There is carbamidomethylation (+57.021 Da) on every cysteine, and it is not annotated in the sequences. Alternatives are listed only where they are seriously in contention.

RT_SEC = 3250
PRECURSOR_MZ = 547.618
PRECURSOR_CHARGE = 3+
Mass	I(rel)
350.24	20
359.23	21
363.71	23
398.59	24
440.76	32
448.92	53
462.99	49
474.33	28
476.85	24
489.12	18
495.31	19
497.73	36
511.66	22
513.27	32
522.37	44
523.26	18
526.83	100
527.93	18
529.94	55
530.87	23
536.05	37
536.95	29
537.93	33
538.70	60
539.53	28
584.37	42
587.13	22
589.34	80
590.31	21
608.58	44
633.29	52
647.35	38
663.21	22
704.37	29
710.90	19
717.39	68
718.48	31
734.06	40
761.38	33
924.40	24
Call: VREYVGGYQDWLR - 99%
Modified residues: none; Elemental formula: C75H109N21O21; Observed mass: 1639.832 Da
What each peak is: 474.33 is y3, 589.34 is y4, 717.39 is y5, 359.23 is y5^2, 440.76 is y6^2, 497.73 is y8^2, 647.35 is b5, 704.37 is b6, 761.38 is b7, 924.40 is b8, 462.99 is b8^2, 526.83 is b9^2, 584.37 is b10^2, 734.06 is b12^2, 590.31 is y4 isotope, 718.48 is y5 isotope

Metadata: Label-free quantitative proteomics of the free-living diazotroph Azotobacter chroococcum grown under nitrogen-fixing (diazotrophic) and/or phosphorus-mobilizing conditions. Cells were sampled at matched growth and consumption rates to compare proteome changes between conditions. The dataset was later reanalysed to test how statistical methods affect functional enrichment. Recorded for this sample: organism: Azotobacter chroococcum; strain: NCIMB 8003; material: cells. Proteins were cut into peptides with trypsin. The mass spectrometer used was Orbitrap Fusion, with CID as the fragmentation method. Low-resolution MS/MS; allow 0.5 m/z on fragment masses.